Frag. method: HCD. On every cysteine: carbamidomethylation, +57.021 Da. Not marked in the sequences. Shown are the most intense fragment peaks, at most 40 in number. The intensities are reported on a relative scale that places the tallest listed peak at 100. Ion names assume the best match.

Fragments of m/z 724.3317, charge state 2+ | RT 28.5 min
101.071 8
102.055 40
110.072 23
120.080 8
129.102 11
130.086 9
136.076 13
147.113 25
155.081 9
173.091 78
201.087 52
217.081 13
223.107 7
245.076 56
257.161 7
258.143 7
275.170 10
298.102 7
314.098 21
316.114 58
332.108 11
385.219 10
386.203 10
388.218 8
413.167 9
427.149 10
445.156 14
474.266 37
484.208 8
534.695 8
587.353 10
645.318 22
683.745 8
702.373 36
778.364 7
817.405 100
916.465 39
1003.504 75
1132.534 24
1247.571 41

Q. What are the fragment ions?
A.
| m/z | ion |
|---|---|
| 147.11 | y(1) +K |
| 275.17 | y(2) +Q |
| 474.27 | y(4) +AQ |
| 587.35 | y(5) +L |
| 702.37 | y(6) +D |
| 817.41 | y(7) +D |
| 916.47 | y(8) +V |
| 1003.50 | y(9) +S |
| 1132.53 | y(10) +E |
| 1247.57 | y(11) +D |
| 201.09 | b(2) +AE |
| 316.11 | b(3) +D |
| 445.16 | b(4) +E |
| 129.10 | y(1)-H2O |
| 130.09 | y(1)-NH3 |
| 257.16 | y(2)-H2O |
| 258.14 | y(2)-NH3 |
| 385.22 | y(3)-H2O |
| 386.20 | y(3)-NH3 |
| 298.10 | b(3)-H2O |
| 427.15 | b(4)-H2O |
| 173.09 | a(2) |
| 217.08 | int ES |
| 245.08 | int ED |
| 314.10 | int DES-H2O |
| 332.11 | int DES |
| 101.07 | imm(Q) |
| 102.06 | imm(E) |

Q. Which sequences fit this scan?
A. AEDESVDDLAQQK (99%)

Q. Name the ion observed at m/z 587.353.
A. The peak at m/z 587.353 is assigned to y(5), which represents the last 5 residues (LAQQK), charge 1+.

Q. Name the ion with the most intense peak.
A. m/z 817.405 = y(7); the last 7 residues (DDLAQQK), charge 1+.

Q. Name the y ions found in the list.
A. y1, y2, y4, y5, y6, y7, y8, y9, y10 and y11.

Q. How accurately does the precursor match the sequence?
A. The error is +1.0 ppm, given a calculated m/z of 724.3310.